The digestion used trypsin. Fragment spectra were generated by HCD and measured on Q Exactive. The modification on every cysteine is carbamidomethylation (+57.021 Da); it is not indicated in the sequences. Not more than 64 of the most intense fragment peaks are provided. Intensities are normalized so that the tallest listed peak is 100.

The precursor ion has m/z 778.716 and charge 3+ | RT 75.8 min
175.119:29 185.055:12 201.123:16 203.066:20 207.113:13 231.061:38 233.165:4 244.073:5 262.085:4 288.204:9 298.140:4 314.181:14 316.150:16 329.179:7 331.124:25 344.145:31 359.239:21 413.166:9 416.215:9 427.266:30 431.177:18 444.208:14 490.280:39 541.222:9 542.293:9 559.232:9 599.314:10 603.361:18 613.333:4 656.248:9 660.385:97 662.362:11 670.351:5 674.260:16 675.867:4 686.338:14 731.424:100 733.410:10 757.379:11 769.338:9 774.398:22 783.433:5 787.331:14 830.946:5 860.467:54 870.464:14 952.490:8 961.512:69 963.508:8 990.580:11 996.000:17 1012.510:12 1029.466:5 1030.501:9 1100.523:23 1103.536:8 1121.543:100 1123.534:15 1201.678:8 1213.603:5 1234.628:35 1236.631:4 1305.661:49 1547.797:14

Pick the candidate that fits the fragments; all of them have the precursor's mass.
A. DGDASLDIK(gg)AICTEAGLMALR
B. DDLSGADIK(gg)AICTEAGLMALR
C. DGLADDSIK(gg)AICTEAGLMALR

B (DDLSGADIK(gg)AICTEAGLMALR).

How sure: secure, 99%
Ion assignments: 731.424 y7, 1121.543 y10, 660.385 y6, 961.512 y9, 860.467 y8, 1305.661 y12, 490.280 y4, 231.061 b2, 1234.628 y11, 344.145 b3, 427.266 int. IK(gg)A, 175.119 y1, 331.124 int. SGAD, 1100.523 b10, 774.398 y13++, 359.239 y3, 203.066 a2, 431.177 b4, 603.361 y5, 996.000 y18++, 316.150 a3, 201.123 int. LS, 674.260 b7, 314.181 int. K(gg)A, 1547.797 y13, 413.166 b4-H2O, 656.248 b7-H2O, 288.204 y2, 559.232 b6, 542.293 int. ADIK(gg), 769.338 b8-H2O, 541.222 b6-H2O, 952.490 y17++, 1103.536 y10-H2O, 329.179 int. LSGA, 244.073 int. CT-H2O, 1213.603 b11, 830.946 y14++, 262.085 int. CT